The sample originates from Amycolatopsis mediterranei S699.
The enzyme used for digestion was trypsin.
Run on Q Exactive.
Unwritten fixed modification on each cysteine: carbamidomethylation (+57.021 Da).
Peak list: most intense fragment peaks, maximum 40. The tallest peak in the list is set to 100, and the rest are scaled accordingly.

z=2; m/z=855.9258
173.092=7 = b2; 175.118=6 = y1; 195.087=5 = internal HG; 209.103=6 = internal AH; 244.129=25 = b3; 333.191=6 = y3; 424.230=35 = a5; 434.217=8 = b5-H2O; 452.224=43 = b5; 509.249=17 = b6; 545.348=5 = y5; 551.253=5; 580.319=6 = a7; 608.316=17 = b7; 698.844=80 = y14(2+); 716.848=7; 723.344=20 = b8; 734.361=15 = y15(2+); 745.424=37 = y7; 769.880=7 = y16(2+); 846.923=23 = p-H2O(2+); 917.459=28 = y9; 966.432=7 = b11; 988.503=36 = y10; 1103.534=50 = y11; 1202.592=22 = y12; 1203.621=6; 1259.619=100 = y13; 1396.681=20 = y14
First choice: TAAAHGVDAGDAELVASR
Estimated confidence: near certain, 99%
Formula: C70H115N23O27
Theoretical neutral mass: 1709.8333 Da
Bond coverage: 12 of 17
Organism: Amycolatopsis mediterranei